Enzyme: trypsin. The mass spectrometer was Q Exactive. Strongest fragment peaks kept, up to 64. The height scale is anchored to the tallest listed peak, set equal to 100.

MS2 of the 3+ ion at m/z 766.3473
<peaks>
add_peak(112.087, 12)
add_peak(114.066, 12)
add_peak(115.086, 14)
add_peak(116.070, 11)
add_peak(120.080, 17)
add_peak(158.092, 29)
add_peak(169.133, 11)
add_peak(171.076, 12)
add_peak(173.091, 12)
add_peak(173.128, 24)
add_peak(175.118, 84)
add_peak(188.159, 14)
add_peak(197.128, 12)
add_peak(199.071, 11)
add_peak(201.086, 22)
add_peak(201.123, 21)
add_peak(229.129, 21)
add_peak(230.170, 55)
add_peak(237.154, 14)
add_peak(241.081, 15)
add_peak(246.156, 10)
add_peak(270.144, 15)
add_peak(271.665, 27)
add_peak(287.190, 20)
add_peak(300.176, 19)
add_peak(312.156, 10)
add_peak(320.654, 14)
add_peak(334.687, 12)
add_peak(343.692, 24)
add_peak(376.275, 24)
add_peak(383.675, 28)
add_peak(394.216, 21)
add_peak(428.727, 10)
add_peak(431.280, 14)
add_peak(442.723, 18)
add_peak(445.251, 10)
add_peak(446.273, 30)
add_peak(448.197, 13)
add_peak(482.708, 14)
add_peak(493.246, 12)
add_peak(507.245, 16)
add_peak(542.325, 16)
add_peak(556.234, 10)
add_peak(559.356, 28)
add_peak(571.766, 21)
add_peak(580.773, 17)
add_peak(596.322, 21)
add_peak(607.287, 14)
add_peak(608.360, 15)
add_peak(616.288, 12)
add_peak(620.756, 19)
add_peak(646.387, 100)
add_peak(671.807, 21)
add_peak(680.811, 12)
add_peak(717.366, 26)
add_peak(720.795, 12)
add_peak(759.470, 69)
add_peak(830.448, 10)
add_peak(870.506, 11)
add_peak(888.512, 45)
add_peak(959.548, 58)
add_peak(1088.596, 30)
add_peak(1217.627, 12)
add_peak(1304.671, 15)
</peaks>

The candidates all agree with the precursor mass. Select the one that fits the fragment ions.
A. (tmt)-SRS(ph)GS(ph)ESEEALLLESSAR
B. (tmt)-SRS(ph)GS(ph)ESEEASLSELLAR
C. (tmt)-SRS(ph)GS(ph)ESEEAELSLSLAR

Answer: C ((tmt)-SRS(ph)GS(ph)ESEEAELSLSLAR).

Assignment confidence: 0.90
Next best: (tmt)-S(ph)RSGS(ph)ESEEAELSLSLAR [0.05]
Labelled peaks, taking the likeliest candidate:
y6	646.387
y1	175.118
y7	759.470
y9	959.548
cleaved tag	230.170
y8	888.512
y10	1088.596
y4	446.273
y1-NH3	158.092
b5-H3PO4^2+	383.675
y5	559.356
b3-H3PO4^2+	271.665
y13^2+	717.366
int. LS-CO	173.128
int. EA	201.086
int. LS	201.123
y2-NH3	229.129
b4-H3PO4^2+	300.176
b9-H3PO4^2+	620.756
b3-H3PO4	542.325
y12	1304.671
b2^2+	237.154
b3^2+	320.654
b6-H3PO4^2+	448.197
y11	1217.627
imm R-NH3	112.087
int. EA-CO	173.091
b11-H3PO4^2+	720.795
y8-H2O	870.506
y2	246.156
b8-H3PO4^2+	556.234